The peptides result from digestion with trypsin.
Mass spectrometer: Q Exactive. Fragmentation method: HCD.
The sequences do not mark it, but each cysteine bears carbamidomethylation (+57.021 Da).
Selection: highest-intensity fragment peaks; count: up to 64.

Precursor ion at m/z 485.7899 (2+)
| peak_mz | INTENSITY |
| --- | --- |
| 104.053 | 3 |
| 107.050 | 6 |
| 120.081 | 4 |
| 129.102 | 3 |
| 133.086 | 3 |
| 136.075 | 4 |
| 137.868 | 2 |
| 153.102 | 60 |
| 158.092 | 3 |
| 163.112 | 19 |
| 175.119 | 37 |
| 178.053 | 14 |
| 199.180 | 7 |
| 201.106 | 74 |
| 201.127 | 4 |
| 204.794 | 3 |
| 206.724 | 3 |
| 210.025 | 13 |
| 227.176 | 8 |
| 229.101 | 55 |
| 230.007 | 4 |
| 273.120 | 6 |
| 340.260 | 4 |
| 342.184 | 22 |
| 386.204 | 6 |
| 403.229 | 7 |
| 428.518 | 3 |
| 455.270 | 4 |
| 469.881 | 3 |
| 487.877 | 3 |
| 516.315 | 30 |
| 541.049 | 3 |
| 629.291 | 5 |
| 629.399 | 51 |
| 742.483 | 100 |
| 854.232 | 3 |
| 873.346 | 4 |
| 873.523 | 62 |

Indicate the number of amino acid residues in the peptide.
Peptide length = 8 residues.

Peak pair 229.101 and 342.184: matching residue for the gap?
It works out to 113.083, which fits leucine or isoleucine (L/I) (residue mass 113.084).

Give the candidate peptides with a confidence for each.
PMLILLDR (99%)

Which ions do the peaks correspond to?
Imm-M 104.053 | y1-NH3 158.092 | y1 175.119 | int(LI-CO) 199.180 | a2 201.106 | int(LI) 227.176 | b2 229.101 | y2-NH3 273.120 | int(LIL) 340.260 | b3 342.184 | y3-NH3 386.204 | y3 403.229 | b4 455.270 | y4 516.315 | y5 629.399 | y6 742.483 | y7 873.523

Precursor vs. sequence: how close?
From the calculated m/z, 485.7913, an error of -3.0 ppm follows.